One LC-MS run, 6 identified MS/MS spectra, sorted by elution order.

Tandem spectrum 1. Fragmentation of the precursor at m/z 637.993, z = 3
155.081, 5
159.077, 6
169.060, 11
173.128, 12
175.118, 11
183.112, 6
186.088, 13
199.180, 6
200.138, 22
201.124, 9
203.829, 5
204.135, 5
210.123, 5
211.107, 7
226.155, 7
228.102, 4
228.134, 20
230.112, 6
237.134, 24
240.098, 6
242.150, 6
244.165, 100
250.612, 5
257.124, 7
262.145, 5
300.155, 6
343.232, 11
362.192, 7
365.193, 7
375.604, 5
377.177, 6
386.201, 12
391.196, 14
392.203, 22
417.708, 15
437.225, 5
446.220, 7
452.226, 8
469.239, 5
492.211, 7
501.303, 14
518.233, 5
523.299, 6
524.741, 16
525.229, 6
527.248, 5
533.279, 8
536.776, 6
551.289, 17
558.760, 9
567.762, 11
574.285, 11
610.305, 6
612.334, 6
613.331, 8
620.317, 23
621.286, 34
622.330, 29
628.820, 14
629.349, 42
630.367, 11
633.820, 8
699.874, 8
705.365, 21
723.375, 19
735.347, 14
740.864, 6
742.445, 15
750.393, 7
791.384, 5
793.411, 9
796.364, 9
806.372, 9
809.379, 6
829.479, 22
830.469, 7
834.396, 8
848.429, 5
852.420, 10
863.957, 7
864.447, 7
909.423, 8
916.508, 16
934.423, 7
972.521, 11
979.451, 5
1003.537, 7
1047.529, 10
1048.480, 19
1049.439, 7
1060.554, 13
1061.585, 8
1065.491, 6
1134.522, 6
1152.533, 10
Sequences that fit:
* VHQSVATEGSSSIQSAVPK 99%
Modifications: none
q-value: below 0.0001
Protein's organism: Cricetulus griseus
Peak labels: y2 244.17; y3 343.23; y5 501.30; y7 742.45; y8 829.48; y9 916.51; y10 1003.54; y11 1060.55; b2 237.13; b3 365.19; b4 452.23; b5 551.29; b6 622.33; b7 723.38; b7 2+ 362.19; b8 852.42; y2-H2O 226.16; y5-H2O 2+ 242.15; y6-NH3 612.33; b5-H2O 533.28; b7-H2O 705.37; b8-H2O 2+ 417.71; b9-H2O 2+ 446.22; b10-NH3 979.45; b11-H2O 1065.49; b12-H2O 1152.53; b15-H2O 2+ 740.86; a5 523.30; int. QSVA 386.20

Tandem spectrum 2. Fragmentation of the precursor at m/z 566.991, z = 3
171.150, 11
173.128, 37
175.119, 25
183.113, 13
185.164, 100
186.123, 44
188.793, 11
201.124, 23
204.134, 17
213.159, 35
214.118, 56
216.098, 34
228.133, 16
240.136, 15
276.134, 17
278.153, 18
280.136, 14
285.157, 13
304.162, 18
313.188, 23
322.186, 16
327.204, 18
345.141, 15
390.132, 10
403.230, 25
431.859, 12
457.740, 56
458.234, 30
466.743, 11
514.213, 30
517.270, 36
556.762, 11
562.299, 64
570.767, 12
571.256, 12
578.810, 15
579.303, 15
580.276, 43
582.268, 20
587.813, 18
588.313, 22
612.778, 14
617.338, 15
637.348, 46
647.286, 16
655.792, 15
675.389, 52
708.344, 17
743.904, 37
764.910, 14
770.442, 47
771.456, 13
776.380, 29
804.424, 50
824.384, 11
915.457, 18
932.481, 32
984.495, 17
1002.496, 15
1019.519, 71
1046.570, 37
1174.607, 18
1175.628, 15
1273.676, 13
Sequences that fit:
* IVNVVQFEPNKGAVGK 90%
Modifications: none
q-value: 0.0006
Protein's organism: Cricetulus griseus
Peak labels: y2 204.13; y8 770.44; y10 1046.57; y11 1174.61; y11 2+ 587.81; y12 1273.68; y12 2+ 637.35; y14 2+ 743.90; b2 213.16; b3 327.20; y2-H2O 186.12; y11-H2O 2+ 578.81; y11-NH3 2+ 579.30; a2 185.16; int. GAV 228.13; int. GAVG 285.16; int. VNV 313.19; y11 2+ isotope 588.31
Probably co-isolated: ISQEIGNLMK, 2+, precursor 566.80. Ions: b2 201.12; y2 278.15; y5 562.30; y6 675.39; y7 804.42; y8 932.48; y9 1019.52

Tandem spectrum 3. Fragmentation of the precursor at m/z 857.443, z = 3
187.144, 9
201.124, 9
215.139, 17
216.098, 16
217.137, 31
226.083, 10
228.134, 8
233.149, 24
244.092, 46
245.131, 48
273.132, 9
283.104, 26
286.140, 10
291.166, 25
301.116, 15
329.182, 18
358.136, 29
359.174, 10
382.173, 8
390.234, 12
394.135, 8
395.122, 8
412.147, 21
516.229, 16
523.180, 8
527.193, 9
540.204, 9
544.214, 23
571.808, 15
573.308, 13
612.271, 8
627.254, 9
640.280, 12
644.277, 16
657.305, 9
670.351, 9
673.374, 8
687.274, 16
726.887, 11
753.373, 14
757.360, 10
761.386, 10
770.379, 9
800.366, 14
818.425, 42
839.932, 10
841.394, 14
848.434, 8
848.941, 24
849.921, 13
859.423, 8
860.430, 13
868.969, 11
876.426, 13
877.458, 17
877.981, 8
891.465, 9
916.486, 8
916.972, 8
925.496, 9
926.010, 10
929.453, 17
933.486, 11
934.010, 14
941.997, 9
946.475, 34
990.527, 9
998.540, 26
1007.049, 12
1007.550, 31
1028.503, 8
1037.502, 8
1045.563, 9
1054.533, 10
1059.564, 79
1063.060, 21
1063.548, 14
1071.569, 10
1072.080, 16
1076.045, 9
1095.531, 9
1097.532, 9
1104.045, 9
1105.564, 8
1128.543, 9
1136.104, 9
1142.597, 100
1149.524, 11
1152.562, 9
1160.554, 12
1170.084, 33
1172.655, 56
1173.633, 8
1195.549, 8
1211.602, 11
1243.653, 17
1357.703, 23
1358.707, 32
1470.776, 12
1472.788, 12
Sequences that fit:
* LESQQLRDQNWLLQSQLDEVK 90%
Modifications: none
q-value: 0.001
Peak labels: y7 818.43; y8 946.48; y9 1059.56; y10 1172.66; y11 1358.71; y12 1472.79; y8-NH3 929.45; y14-NH3 2+ 849.92; b10-NH3 1195.55; a2 215.14

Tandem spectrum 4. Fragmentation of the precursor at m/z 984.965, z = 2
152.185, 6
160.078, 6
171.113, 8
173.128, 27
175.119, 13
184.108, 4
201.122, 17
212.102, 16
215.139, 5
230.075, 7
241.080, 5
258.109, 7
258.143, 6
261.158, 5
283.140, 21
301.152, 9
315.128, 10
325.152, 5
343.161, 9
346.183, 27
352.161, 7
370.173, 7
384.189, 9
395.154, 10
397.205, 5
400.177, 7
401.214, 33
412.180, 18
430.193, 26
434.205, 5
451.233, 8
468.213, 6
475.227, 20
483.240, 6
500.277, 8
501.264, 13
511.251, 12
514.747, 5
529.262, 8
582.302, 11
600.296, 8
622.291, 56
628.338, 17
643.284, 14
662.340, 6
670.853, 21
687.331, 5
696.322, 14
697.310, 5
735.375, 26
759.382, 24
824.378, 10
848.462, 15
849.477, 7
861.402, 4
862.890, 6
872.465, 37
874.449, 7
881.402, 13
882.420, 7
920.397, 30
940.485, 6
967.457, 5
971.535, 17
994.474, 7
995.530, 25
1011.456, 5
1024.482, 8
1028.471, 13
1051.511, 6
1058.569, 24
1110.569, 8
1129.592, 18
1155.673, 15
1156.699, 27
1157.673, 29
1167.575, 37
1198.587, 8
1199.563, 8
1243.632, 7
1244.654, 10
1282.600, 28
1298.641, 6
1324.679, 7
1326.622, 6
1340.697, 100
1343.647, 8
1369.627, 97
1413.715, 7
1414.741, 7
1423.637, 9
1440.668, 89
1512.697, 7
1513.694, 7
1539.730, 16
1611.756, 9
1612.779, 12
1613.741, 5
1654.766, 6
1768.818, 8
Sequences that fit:
* SLGGDVASDGDFLIFEGNR 99%
Modifications: none
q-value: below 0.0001
Peak labels: y1 175.12; y3 346.18; y4 475.23; y5 622.29; y6 735.38; y7 848.46; y8 995.53; y9 1110.57; y10 1167.58; y11 1282.60; y12 1369.63; y13 1440.67; y14 1539.73; y15 1654.77; y17 1768.82; b2 201.12; b3 258.14; b5 430.19; b6 529.26; b7 600.30; b8 687.33; y13-NH3 1423.64; b5-H2O 412.18; b6-H2O 511.25; a2 173.13; a6 501.26; int. GGD 230.08; int. FL 261.16; int. LGGD 343.16
Probably co-isolated: VAPPSADLDQGFQEGVPNASVIMQVPER, 3+, precursor 984.49. Ions: b2 171.11; y3 401.21; y5 628.34; y6 759.38; y7 872.47; y8 971.54; b10 994.47; y9 1058.57; b13 1326.62; y12 1340.70; b15 1512.70; b16 1611.76

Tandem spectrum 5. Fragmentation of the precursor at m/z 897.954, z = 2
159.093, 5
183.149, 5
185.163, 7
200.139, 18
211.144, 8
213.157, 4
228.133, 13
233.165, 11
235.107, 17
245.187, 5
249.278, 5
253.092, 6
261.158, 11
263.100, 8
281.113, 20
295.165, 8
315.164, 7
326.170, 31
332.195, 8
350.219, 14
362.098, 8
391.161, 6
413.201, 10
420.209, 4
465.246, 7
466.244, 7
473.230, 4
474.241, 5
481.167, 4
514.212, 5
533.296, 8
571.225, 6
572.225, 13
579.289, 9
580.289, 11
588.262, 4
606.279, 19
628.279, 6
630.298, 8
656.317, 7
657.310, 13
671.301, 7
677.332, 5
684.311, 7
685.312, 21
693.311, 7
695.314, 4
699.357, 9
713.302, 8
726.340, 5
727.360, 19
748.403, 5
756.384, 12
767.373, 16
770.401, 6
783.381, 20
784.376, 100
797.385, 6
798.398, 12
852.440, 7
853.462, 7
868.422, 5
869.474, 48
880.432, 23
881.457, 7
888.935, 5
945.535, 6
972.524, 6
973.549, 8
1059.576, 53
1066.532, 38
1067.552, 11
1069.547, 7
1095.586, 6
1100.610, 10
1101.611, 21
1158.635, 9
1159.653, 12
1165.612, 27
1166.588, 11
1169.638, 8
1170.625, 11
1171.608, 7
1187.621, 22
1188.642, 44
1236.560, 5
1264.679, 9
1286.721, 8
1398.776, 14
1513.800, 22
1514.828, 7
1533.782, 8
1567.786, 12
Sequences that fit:
* NLSDTVVGLESFIGSEK 90%
Modifications: none
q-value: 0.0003
Protein's organism: Cricetulus griseus
Peak labels: y4 420.21; y5 533.30; y10 1066.53; y11 1165.61; y12 1264.68; y15 1567.79; b2 228.13; b3 315.16; b6 630.30; b5-NH3 514.21; b9-H2O 881.46; a2 200.14

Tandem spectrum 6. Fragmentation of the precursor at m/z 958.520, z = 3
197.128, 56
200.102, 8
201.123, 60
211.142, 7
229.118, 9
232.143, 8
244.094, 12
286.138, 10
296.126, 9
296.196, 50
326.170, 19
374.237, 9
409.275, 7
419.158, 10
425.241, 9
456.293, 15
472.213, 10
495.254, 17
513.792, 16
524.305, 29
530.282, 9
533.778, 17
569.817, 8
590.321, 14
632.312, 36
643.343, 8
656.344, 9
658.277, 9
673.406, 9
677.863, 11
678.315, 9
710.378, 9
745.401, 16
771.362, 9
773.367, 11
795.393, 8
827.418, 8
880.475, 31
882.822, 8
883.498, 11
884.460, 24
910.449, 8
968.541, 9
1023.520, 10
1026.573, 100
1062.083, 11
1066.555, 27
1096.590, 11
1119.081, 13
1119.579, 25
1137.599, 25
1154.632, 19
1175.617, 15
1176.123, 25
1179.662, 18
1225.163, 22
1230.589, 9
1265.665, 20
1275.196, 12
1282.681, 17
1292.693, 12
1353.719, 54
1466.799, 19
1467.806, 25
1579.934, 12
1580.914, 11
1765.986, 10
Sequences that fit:
* DIPVVIDADGLWLIAQQPALIHGYQK 99%
Modifications: none
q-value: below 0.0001
Protein's organism: Cricetulus griseus
Peak labels: y4 495.25; y5 632.31; y6 745.40; y9 1026.57; y9 2+ 513.79; y10 1154.63; y11 1282.68; y12 1353.72; y13 1466.80; y15 1765.99; y15 2+ 883.50; y17 2+ 968.54; y20 2+ 1119.08; y21 2+ 1175.62; y22 2+ 1225.16; b2 229.12; b3 326.17; b4 425.24; b5 524.31; y10-NH3 1137.60; y11-NH3 1265.67; a2 201.12; int. PV 197.13; int. AQ 200.10; int. IP 211.14; int. ADG 244.09; int. DGL 286.14; int. PVV 296.20; y20 2+ isotope 1119.58; y21 2+ isotope 1176.12; y13 isotope 1467.81

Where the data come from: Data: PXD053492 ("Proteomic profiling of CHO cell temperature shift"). The analysed material came from Cricetulus griseus. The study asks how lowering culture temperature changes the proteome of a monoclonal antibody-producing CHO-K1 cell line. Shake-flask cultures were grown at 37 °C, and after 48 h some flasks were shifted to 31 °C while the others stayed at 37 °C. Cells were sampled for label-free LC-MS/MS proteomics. Cells were lysed in RIPA buffer with sonication, then digested with trypsin by semi-automated SP3. Peptides were separated by nano C18 reversed-phase LC with a 150 min gradient and analysed by Orbitrap DDA (top 20 HCD) in positive mode. Experimental condition: strain: CHO-K1 (monoclonal antibody producing); material: cells; medium: SFM-II; treatment: temperature shift to 31 °C. Peptides were produced with trypsin as the protease. Which instrument and fragmentation? Orbitrap Eclipse and HCD.